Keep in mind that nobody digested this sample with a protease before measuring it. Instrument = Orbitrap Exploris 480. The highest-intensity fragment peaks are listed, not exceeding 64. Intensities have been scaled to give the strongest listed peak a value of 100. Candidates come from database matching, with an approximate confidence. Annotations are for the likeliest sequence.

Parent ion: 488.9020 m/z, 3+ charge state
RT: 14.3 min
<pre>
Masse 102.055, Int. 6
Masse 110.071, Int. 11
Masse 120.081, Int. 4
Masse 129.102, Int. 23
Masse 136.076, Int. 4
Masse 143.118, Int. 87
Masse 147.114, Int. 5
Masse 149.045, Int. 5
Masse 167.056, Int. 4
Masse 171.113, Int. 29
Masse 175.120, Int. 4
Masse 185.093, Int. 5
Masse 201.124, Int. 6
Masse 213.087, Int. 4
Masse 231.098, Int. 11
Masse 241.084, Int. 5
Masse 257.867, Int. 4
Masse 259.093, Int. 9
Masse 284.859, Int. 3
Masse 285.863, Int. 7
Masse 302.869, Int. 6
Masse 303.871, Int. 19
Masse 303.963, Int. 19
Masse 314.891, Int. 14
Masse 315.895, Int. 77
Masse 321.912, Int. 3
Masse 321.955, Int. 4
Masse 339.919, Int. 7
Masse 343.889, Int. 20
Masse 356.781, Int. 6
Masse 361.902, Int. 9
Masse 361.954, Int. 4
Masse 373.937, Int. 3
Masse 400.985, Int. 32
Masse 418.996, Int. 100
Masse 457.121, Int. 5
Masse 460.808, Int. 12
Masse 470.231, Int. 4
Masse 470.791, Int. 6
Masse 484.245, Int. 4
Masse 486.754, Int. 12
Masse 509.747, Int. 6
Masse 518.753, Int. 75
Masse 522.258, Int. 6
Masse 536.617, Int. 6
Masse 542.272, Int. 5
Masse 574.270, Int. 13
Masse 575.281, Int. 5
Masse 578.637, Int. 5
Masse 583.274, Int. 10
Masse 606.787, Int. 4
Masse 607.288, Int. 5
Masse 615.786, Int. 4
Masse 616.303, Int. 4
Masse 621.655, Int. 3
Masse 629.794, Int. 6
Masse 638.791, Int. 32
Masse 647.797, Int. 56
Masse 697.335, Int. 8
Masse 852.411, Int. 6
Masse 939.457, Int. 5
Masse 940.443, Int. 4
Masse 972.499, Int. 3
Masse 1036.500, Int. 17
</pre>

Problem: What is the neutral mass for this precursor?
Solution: Multiplying (m/z − 1.00728) by 3 gives a neutral mass of 1463.684 Da.

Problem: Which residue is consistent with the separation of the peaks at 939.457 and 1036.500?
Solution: They sit 97.043 apart, and that matches proline (P) (residue mass 97.053).

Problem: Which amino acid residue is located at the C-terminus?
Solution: Lysine, symbol K.

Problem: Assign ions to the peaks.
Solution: 147.11 (y1 +K), 522.26 (y4 +VM(ox)E), 852.41 (y7 +SKD), 939.46 (y8 +S), 470.23 (y8^2), 1036.50 (y9 +P), 518.75 (y9^2), 583.27 (y10^2 +E), 647.80 (y11^2 +E), 697.34 (y12^2 +V), 171.11 (b2 +AV), 129.10 (y1-H2O), 972.50 (y9-CH4SO), 486.75 (y9-CH4SO^2), 509.75 (y9-H2O^2), 574.27 (y10-H2O^2), 638.79 (y11-H2O^2), 143.12 (a2), 185.09 (int. PS), 231.10 (int. EE-CO), 241.08 (int. EE-H2O), 259.09 (int. EE), 102.06 (imm. E)

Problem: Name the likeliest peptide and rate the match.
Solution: AVEEPSSKDVM(ox)EK
Conf.: very strong

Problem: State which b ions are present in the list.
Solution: b2.